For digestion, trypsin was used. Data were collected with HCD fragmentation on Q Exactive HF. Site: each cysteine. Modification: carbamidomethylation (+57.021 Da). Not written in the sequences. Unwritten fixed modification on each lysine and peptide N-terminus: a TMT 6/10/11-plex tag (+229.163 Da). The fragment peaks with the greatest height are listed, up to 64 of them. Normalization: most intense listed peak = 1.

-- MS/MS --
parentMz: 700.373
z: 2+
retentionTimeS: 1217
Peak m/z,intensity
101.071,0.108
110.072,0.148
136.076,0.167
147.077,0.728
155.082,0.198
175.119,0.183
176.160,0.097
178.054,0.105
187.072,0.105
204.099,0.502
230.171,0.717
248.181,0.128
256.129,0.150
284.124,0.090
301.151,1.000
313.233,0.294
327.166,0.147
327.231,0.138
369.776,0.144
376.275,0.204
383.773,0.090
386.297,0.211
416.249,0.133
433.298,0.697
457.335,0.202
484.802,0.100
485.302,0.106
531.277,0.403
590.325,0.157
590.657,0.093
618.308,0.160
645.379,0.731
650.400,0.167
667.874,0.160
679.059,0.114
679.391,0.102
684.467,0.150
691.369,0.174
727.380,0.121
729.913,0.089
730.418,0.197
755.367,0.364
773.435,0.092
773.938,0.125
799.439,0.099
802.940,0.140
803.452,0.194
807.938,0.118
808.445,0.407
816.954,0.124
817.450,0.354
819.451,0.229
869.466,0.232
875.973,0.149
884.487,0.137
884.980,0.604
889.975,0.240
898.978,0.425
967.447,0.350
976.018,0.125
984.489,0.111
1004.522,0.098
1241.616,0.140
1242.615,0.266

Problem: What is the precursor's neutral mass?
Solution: 1398.731 Da, obtained as 2 × (m/z − 1.00728).

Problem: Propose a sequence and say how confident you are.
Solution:
1. WDSHPDGK, 99%

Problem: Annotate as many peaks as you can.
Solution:
y1 376.275
y2 433.298
y4 645.379
y6 869.466
y7 984.489
b1 416.249
b2 531.277
b3 618.308
b4 755.367
b6 967.447
prec-H2O++ 691.369
imm(H) 110.072
cleaved tag 230.171